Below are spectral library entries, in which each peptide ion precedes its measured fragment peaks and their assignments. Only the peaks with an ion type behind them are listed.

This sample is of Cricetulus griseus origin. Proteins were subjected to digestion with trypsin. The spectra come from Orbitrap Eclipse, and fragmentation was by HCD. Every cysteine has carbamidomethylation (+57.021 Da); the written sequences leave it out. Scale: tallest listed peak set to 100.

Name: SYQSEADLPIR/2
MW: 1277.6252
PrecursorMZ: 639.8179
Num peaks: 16
136.08 64 immonium Y
175.12 45 y1
216.10 11 QS internal
223.11 100 a2
251.10 22 b2
379.16 10 b3
385.26 41 y3
498.34 45 y4
505.77 40 y9-H2O²⁺
613.37 20 y5
684.40 38 y6
813.45 31 y7
900.47 100 y8
1010.53 10 y9-H2O
1011.52 24 y9-NH3
1028.53 36 y9
Chance of being right: 99%

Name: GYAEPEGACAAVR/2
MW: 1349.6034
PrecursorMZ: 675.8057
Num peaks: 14
175.12 13 y1
193.10 23 a2
221.09 25 b2
292.13 28 b3
298.14 5 AEP internal
393.18 7 a4
421.17 5 b4
465.73 34 y9²⁺
576.29 5 y5
704.35 17 y7
833.40 14 y8
930.44 100 y9
1059.49 8 y10
1130.53 6 y11
Chance of being right: 99%

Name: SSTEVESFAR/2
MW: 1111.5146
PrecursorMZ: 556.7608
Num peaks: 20
147.08 22 a2
157.06 6 b2-H2O
175.07 18 b2
175.12 95 y1
203.10 20 TE-CO internal
213.09 20 TE-H2O internal
231.10 34 TE internal
246.16 15 y2
258.11 24 b3-H2O
387.15 12 b4-H2O
393.22 9 y3
405.16 11 b4
460.73 19 y8-H2O²⁺
480.26 38 y4
591.28 11 y5-H2O
609.30 92 y5
708.36 100 y6
820.38 6 y7-NH3
837.40 53 y7
938.46 25 y8
Chance of being right: 99%

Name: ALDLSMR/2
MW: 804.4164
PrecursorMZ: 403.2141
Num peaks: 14
86.10 62 immonium L/I
129.11 5 immonium R
157.13 95 a2
175.12 14 y1
185.13 21 b2
201.12 6 LS internal
229.12 9 LD internal
300.16 7 b3
306.16 3 y2
393.19 12 y3
506.27 31 y4
603.29 4 y5-H2O
621.30 100 y5
734.39 3 y6
Chance of being right: 99%

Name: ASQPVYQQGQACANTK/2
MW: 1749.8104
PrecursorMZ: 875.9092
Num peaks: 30
169.13 23 PV-CO internal
197.13 20 PV internal
248.16 8 y2
269.12 10 b3-H2O
292.13 13 YQ internal
360.19 9 PVY internal
362.20 10 y3
384.19 11 b4
420.18 9 YQQ internal
433.24 12 y4
465.24 8 b5-H2O
483.25 10 b5
593.27 15 y5
626.26 7 y11-NH3²⁺
634.78 7 y11²⁺
664.31 16 y6
724.33 16 y13-NH3²⁺
732.84 100 y13²⁺
787.87 17 y14-H2O²⁺
849.38 63 y8
960.42 25 y9-NH3
977.44 35 y9
1087.50 8 b10
1088.48 27 y10-NH3
1105.51 39 y10
1251.53 8 y11-NH3
1268.56 64 y11
1367.62 9 y12
1447.66 8 y13-NH3
1464.69 85 y13
Chance of being right: 99%